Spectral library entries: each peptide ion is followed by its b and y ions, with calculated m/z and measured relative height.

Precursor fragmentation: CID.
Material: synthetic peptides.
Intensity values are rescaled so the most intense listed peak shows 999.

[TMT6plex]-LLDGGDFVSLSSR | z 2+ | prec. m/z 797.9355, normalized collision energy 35
262.151:10 <y2>,
343.254:200 <b1>,
349.183:20 <y3>,
455.735:10 <y8²⁺>,
456.338:130 <b2>,
462.267:20 <y4>,
549.299:60 <y5>,
571.365:999 <b3>,
628.387:30 <b4>,
648.367:30 <y6>,
685.408:50 <b5>,
800.435:150 <b6>,
910.463:20 <y8>,
947.504:110 <b7>,
967.484:30 <y9>,
1024.506:919 <y10>,
1046.572:110 <b8>,
1133.604:50 <b9>,
1139.533:180 <y11>,
1246.688:30 <b10>,
1252.617:210 <y12>,
1333.720:20 <b11>,
1420.752:30 <b12>

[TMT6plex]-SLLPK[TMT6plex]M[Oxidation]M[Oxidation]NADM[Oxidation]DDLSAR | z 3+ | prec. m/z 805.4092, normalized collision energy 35
430.286:166 <b2>,
446.272:999 <y4>,
543.370:500 <b3>,
561.299:666 <y5>,
562.238:166 <y10²⁺>,
738.920:333 <b9²⁺>,
823.361:500 <y7>,
927.464:500 <b12²⁺>,
936.429:333 <y14²⁺>,
984.978:999 <b13²⁺>

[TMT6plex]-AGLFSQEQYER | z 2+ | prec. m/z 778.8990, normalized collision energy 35
301.207:250 <b1>,
304.162:20 <y2>,
358.229:340 <b2>,
467.225:90 <y3>,
470.212:40 <y7²⁺>,
471.313:659 <b3>,
543.746:10 <y8²⁺>,
595.283:719 <y4>,
618.381:719 <b4>,
705.413:260 <b5>,
724.326:150 <y5>,
833.472:370 <b6>,
852.385:130 <y6>,
939.417:549 <y7>,
962.514:999 <b7>,
1086.485:739 <y8>,
1090.573:579 <b8>,
1199.569:140 <y9>,
1253.636:210 <b9>,
1256.591:699 <y10>,
1382.679:699 <b10>

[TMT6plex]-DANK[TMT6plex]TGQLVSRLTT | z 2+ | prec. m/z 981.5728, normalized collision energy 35
345.197:100 <b1>,
416.234:20 <b2>,
490.298:10 <y4>,
530.277:20 <b3>,
577.330:50 <y5>,
587.335:70 <b7²⁺>,
643.877:90 <b8²⁺>,
676.399:40 <y6>,
693.411:90 <b9²⁺>,
716.938:50 <y11²⁺>,
736.927:60 <b10²⁺>,
773.959:20 <y12²⁺>,
789.483:50 <y7>,
809.478:999 <y13²⁺>,
814.978:290 <b11²⁺>,
871.520:150 <b12²⁺>,
887.535:80 <b4>,
917.541:50 <y8>,
922.044:280 <b13²⁺>,
974.563:20 <y9>,
988.583:20 <b5>,
1045.604:30 <b6>,
1075.611:80 <y10>,
1173.663:70 <b7>,
1286.747:60 <b8>,
1385.815:70 <b9>,
1432.869:30 <y11>,
1472.847:20 <b10>,
1546.911:30 <y12>,
1617.948:120 <y13>

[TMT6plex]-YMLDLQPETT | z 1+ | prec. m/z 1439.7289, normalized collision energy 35
524.274:60 <b2>,
637.358:80 <b3>,
752.385:649 <b4>,
865.469:300 <b5>,
993.528:999 <b6>,
1090.580:20 <b7>,
1219.623:120 <b8>,
1320.671:140 <b9>

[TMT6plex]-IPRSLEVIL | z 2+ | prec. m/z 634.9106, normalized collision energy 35
245.186:20 <y2>,
342.224:20 <b4²⁺>,
343.254:110 <b1>,
344.254:10 <y3>,
398.766:30 <b5²⁺>,
463.287:470 <b6²⁺>,
512.821:500 <b7²⁺>,
569.363:999 <b8²⁺>,
796.524:10 <b5>,
925.567:70 <b6>,
926.567:300 <y8>,
1024.635:140 <b7>,
1137.719:20 <b8>

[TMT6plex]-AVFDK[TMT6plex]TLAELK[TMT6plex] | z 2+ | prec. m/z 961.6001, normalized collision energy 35
301.207:59 <b1>,
376.276:416 <y1>,
400.276:95 <b2>,
489.360:380 <y2>,
547.344:48 <b3>,
560.842:24 <b6²⁺>,
617.384:48 <b7²⁺>,
618.402:166 <y3>,
630.918:999 <y7²⁺>,
652.903:83 <b8²⁺>,
662.371:547 <b4>,
688.432:95 <y8²⁺>,
689.440:178 <y4>,
717.424:214 <b9²⁺>,
761.966:226 <y9²⁺>,
773.966:131 <b10²⁺>,
802.524:214 <y5>,
811.500:214 <y10²⁺>,
903.571:285 <y6>,
1019.629:107 <b5>,
1120.677:143 <b6>,
1233.761:143 <b7>,
1260.829:571 <y7>,
1304.798:178 <b8>,
1375.856:107 <y8>,
1433.840:333 <b9>,
1522.925:155 <y9>,
1546.925:214 <b10>,
1621.993:59 <y10>

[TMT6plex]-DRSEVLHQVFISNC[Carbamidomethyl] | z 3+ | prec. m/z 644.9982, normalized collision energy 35
293.091:103 <y2>,
345.197:82 <b1>,
359.190:31 <b4²⁺>,
380.123:175 <y3>,
408.724:21 <b5²⁺>,
465.266:103 <b6²⁺>,
493.208:72 <y4>,
501.298:21 <b2>,
533.796:330 <b7²⁺>,
559.277:31 <y9²⁺>,
588.330:93 <b3>,
597.825:474 <b8²⁺>,
608.811:165 <y10²⁺>,
647.359:124 <b9²⁺>,
673.332:21 <y11²⁺>,
716.848:31 <y12²⁺>,
717.373:21 <b4>,
720.893:598 <b10²⁺>,
739.344:51 <y6>,
777.435:896 <b11²⁺>,
794.899:51 <y13²⁺>,
816.441:31 <b5>,
820.952:433 <b12²⁺>,
867.403:41 <y7>,
877.973:999 <b13²⁺>,
929.525:31 <b6>,
1004.462:21 <y8>,
1066.584:21 <b7>

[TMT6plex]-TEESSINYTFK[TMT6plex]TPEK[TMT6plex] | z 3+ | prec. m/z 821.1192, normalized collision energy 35
331.218:40 <b1>,
376.276:180 <y1>,
460.260:90 <b2>,
505.318:30 <y2>,
530.842:100 <y5²⁺>,
589.303:110 <b3>,
602.371:519 <y3>,
604.376:170 <y6²⁺>,
654.900:90 <y7²⁺>,
676.335:50 <b4>,
703.419:270 <y4>,
736.432:70 <y8²⁺>,
763.367:100 <b5>,
793.453:110 <y9²⁺>,
849.995:40 <y10²⁺>,
876.451:70 <b6>,
879.969:280 <b11²⁺>,
893.511:80 <y11²⁺>,
930.493:230 <b12²⁺>,
937.027:210 <y12²⁺>,
990.494:110 <b7>,
1001.549:170 <y13²⁺>,
1043.541:200 <b14²⁺>,
1060.677:70 <y5>,
1066.070:130 <y14²⁺>,
1153.557:999 <b8>,
1207.745:60 <y6>,
1254.605:50 <b9>,
1308.793:40 <y7>,
1401.674:30 <b10>,
1471.856:10 <y8>,
1585.899:20 <y9>

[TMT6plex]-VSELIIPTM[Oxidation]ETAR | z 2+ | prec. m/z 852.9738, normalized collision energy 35
329.239:10 <b1>,
545.313:20 <b3>,
658.397:30 <b4>,
771.481:50 <b5>,
821.382:999 <y7>,
884.565:60 <b6>,
934.466:20 <y8>,
1047.550:10 <y9>,
1160.634:10 <y10>,
1376.709:10 <y12>

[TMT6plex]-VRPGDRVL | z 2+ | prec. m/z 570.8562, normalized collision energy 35
231.170:20 <y2>,
328.690:10 <y6²⁺>,
329.239:90 <b1>,
377.724:180 <b5²⁺>,
387.271:819 <y3>,
406.741:20 <y7²⁺>,
455.775:539 <b6²⁺>,
485.340:240 <b2>,
502.298:60 <y4>,
505.309:490 <b7²⁺>,
559.320:10 <y5>,
639.414:40 <b4>,
656.373:330 <y6>,
754.441:999 <b5>

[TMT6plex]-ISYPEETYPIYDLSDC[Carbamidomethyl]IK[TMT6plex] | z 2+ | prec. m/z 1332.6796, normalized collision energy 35
376.276:30 <y1>,
430.286:120 <b2>,
489.360:60 <y2>,
593.350:350 <b3>,
649.390:509 <y3>,
690.402:20 <b4>,
726.884:20 <y10²⁺>,
764.417:70 <y4>,
819.445:130 <b5>,
851.449:120 <y5>,
948.488:310 <b6>,
964.534:659 <y6>,
1036.508:50 <y15²⁺>,
1049.535:300 <b7>,
1079.560:220 <y7>,
1118.040:30 <y16²⁺>,
1212.599:549 <b8>,
1242.624:220 <y8>,
1309.651:40 <b9>,
1355.708:30 <y9>,
1422.735:150 <b10>,
1452.761:999 <y10>,
1585.799:60 <b11>,
1615.824:210 <y11>,
1700.826:310 <b12>,
1716.872:180 <y12>,
1813.910:40 <b13>,
1845.914:60 <y13>,
1900.942:10 <b14>,
1974.957:20 <y14>

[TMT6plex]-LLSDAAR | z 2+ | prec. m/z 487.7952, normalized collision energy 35
175.119:150 <y1>,
316.672:10 <y6²⁺>,
317.193:749 <y3>,
343.254:100 <b1>,
432.220:30 <y4>,
456.338:100 <b2>,
519.252:50 <y5>,
543.370:50 <b3>,
632.336:140 <y6>,
658.397:999 <b4>,
729.434:160 <b5>,
800.472:190 <b6>

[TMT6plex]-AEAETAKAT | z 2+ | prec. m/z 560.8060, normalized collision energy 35
301.207:20 <b1>,
319.198:30 <y3>,
390.235:10 <y4>,
430.250:30 <b2>,
465.758:370 <b7²⁺>,
491.282:40 <y5>,
501.287:999 <b3>,
620.325:80 <y6>,
630.330:30 <b4>,
731.377:110 <b5>,
802.414:280 <b6>,
820.405:20 <y8>,
930.509:50 <b7>